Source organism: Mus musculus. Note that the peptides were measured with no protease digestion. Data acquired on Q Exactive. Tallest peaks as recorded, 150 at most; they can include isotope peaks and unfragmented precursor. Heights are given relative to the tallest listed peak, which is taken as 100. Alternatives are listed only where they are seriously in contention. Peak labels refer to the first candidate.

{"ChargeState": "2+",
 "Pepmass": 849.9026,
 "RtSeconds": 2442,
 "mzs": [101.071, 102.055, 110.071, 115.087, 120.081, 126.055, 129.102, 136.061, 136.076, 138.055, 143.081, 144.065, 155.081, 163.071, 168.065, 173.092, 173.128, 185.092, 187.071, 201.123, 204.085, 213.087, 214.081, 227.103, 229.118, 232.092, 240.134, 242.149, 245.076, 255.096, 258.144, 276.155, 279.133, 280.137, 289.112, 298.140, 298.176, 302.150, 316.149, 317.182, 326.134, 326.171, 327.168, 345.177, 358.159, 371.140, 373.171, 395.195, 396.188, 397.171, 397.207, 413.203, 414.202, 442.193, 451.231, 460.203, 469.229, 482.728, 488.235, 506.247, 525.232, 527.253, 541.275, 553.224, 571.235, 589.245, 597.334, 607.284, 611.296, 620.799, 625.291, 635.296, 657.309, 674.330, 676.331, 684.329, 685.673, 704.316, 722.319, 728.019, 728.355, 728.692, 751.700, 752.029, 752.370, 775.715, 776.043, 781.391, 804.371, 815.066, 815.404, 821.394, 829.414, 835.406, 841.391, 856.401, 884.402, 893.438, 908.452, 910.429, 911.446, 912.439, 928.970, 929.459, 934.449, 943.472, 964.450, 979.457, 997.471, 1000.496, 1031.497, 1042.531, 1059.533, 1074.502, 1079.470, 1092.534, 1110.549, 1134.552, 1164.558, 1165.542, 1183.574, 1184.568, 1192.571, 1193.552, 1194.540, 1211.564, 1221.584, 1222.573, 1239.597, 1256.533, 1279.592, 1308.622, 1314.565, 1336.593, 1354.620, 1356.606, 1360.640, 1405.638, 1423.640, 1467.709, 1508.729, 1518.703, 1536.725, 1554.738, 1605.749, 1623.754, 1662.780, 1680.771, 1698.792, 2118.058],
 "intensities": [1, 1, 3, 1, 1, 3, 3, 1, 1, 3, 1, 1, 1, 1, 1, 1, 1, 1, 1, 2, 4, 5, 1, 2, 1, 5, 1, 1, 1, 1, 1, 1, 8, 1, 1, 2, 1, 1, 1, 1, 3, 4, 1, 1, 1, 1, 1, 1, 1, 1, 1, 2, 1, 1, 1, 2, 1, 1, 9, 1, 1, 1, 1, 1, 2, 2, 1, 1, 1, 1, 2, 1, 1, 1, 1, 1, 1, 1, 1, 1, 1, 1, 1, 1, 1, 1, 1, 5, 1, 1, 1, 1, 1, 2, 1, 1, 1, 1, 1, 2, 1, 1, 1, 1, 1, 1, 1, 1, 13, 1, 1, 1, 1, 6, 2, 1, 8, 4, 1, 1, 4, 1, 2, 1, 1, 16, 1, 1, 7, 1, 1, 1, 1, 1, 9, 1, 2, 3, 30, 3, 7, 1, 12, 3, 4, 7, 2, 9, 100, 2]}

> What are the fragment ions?
y2 (163.071), y3 (276.155), y5 (488.235), y6 (625.291), y7 (781.391), y8 (910.429), y9 (997.471), y10 (1110.549), y11 (1239.597), y12 (1354.620), y13 (1467.709), y14 (1554.738), b3 (232.092), b4 (345.177), b5 (460.203), b6 (589.245), b10 (1074.502), b11 (1211.564), b12 (1308.622), b13 (1423.640), b14 (1536.725), b15 (1623.754), y3-H2O (258.144), y4-H2O (373.171), y6-H2O (607.284), y9-H2O (979.457), y10-H2O (1092.534), y11-H2O (1221.584), y11-H2O^2 (611.296), b3-H2O (214.081), b4-H2O (327.168), b5-H2O (442.193), b6-H2O (571.235), b11-H2O (1193.552), b11-NH3 (1194.540), b13-H2O (1405.638), b14-H2O (1518.703), b15-H2O (1605.749), a4 (317.182), a11 (1183.574), a14 (1508.729), p-NH3^2 (841.391), p (1698.792), internal SL-CO (173.128), internal PD-CO (185.092), internal SL (201.123), internal PD (213.087), internal LD (229.118), internal DE (245.076), internal SLD-H2O (298.140), internal SLD (316.149), internal PDL (326.171), internal LDE (358.159), internal PDLS (413.203), internal RHPD (506.247), immonium E (102.055), immonium H (110.071), a11 isotope (1184.568)

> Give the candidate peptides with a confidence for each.
* SGSLDELSERHPDLSG (99%)

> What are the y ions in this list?
y2, y3, y5, y6, y7, y8, y9, y10, y11, y12, y13 and y14.

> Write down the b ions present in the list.
b3, b4, b5, b6, b10, b11, b12, b13, b14 and b15.

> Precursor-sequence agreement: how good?
Error +2.9 ppm vs. calculated m/z 849.9001.

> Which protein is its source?
Fibrinogen alpha chain (Fga, E9PV24), residues 451 to 466 (not unique: other genes encoding it, 1).